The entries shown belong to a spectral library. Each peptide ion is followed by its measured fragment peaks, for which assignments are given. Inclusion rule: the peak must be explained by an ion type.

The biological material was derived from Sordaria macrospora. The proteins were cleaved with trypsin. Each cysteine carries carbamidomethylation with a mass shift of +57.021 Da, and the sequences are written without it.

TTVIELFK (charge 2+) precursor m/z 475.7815
72.081 [34%] [imm V]
74.061 [37%] [a1]
84.045 [9%] [imm E-H2O]
84.081 [9%] [imm K-NH3]
86.097 [27%] [imm L/I]
120.081 [17%] [imm F]
129.102 [21%] [y1-H2O]
130.086 [92%] [y1-NH3]
147.112 [27%] [y1]
173.128 [27%] [int(TV-CO)]
175.107 [99%] [a2]
183.113 [2%] [int(TV-H2O)]
185.092 [42%] [b2-H2O]
185.164 [17%] [int(VI-CO)]
201.123 [11%] [int(TV)]
203.102 [64%] [b2]
213.159 [16%] [int(VI)]
215.141 [3%] [int(IE-CO)]
233.164 [7%] [int(LF-CO)]
243.133 [27%] [int(IE)]
261.159 [3%] [int(LF)]
276.170 [8%] [y2-H2O]
284.160 [25%] [b3-H2O]
294.181 [50%] [y2]
302.171 [2%] [b3]
314.205 [2%] [int(TVI)]
342.202 [37%] [int(VIE)]
356.217 [20%] [int(IEL)]
390.200 [6%] [int(ELF)]
407.264 [34%] [y3]
443.250 [4%] [int(TVIE)]
455.284 [13%] [int(VIEL)]
503.284 [2%] [int(IELF)]
518.294 [13%] [y4-H2O]
536.307 [43%] [y4]
649.391 [99%] [y5]
748.459 [100%] [y6]
849.506 [14%] [y7]
Reliability: firm

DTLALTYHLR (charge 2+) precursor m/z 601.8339
86.097 [100%] [imm L/I]
110.071 [6%] [imm H]
136.076 [15%] [imm Y]
175.119 [14%] [y1]
189.087 [7%] [a2]
199.071 [7%] [b2-H2O]
217.080 [9%] [b2]
312.154 [18%] [b3-H2O]
330.165 [13%] [b3]
401.201 [9%] [b4]
425.259 [6%] [y3]
588.327 [11%] [y4]
689.374 [34%] [y5]
802.452 [33%] [y6]
873.494 [37%] [y7]
986.567 [9%] [y8]
Reliability: good